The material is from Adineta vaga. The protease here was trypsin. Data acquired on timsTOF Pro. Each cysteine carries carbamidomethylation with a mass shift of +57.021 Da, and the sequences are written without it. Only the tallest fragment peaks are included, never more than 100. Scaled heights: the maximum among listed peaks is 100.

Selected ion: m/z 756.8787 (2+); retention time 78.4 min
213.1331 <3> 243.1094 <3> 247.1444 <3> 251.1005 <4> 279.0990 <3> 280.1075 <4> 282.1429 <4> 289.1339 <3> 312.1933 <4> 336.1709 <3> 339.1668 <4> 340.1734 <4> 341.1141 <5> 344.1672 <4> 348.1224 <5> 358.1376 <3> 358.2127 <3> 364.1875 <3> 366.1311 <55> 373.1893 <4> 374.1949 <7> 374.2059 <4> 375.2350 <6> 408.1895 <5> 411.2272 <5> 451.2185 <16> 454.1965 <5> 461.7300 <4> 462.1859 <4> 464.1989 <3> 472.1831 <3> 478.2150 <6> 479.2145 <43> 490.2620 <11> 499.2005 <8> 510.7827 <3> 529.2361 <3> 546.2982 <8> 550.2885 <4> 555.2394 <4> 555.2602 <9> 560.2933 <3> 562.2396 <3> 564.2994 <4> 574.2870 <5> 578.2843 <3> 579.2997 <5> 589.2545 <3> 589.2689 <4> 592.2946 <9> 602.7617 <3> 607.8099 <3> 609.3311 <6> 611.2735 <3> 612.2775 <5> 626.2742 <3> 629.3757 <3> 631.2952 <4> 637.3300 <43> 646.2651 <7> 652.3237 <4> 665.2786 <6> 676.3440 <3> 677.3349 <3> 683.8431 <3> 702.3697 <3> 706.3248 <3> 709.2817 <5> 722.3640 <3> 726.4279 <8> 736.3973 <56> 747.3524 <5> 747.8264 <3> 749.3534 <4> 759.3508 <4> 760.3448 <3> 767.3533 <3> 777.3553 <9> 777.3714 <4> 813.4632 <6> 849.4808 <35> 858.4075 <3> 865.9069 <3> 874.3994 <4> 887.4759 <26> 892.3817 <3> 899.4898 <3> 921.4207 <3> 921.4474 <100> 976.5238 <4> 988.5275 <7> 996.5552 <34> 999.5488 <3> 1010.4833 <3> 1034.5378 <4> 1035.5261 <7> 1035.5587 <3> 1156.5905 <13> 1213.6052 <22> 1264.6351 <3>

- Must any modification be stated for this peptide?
  No, none.

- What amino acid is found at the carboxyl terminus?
  The residue is arginine (R).

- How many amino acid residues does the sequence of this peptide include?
  13 residues.

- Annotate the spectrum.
  375.2350 (y3+), 490.2620 (y4+), 637.3300 (y5+), 736.3973 (y6+), 849.4808 (y7+), 996.5552 (y8+), 1156.5905 (y9+), 1213.6052 (y10+), 777.3553 (b7+), 358.2127 (y3-NH3+), 683.8431 (y12-NH3++), 282.1429 (b3-H2O+), 339.1668 (b4-H2O+), 499.2005 (b5-H2O+), 646.2651 (b6-H2O+), 759.3508 (b7-H2O+), 858.4075 (b8-H2O+), 464.1989 (internal VGCF), 478.2150 (internal GCFI)

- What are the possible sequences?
  EAVGCFIVFDVTR
Match confidence: near certain, 99%

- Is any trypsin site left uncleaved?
  Missed sites: 0.

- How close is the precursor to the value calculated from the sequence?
  m/z (calc) = 756.8794; error = -0.9 ppm.

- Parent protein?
  Ras-related protein Rab (EDS130_LOCUS20493, A0A814PUL7, Adineta ricciae), residues 111 to 123 (not unique: other genes encoding it, 5).